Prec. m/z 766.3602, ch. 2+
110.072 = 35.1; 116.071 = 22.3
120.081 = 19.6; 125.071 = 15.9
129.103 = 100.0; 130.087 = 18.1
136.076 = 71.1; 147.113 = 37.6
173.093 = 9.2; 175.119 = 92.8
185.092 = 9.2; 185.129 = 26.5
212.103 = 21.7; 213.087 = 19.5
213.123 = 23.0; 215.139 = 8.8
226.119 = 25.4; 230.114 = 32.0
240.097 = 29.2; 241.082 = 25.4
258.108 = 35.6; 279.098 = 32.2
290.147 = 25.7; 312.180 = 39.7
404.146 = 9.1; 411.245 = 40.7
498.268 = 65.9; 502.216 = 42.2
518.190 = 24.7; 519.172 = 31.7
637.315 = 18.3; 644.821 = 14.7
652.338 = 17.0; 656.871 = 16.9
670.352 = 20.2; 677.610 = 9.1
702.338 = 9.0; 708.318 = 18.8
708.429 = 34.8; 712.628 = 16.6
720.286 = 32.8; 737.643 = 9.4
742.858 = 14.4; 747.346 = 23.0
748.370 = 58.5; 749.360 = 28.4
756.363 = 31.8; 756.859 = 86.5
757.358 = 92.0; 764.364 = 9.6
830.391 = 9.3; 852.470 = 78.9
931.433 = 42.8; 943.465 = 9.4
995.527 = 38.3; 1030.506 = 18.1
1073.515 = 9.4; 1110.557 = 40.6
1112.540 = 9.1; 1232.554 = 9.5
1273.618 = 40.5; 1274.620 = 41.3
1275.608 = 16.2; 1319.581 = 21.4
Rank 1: (+26)-VSSSDVTC(cam)ATPPER [highly likely, 90%]
PTMs: an acetaldehyde adduct on the N-terminus and carbamidomethylation on C8
Calculated monoisotopic mass: 1530.6984 Da
Mass error: +4.8 ppm
Share of listed intensity explained: 25%
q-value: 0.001
Residues the ladder does not order: V1-S2, S4-D5, A9-T10, P11-E13
Annotation:
  175.119 y1
  498.268 y4
  670.352 y6
  830.391 y7
  931.433 y8
  1030.506 y9
  1232.554 y11
  1319.581 y12
  213.123 b2
  502.216 b5
  702.338 b7
  652.338 y6-H2O
  185.129 a2
  757.358 prec-H2O²⁺

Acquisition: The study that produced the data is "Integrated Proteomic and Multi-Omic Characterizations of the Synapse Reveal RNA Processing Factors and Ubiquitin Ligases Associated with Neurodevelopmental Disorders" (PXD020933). The study covers Homo sapiens and Mus musculus. Protease for the digest: trypsin. Acquisition: HCD on Q Exactive.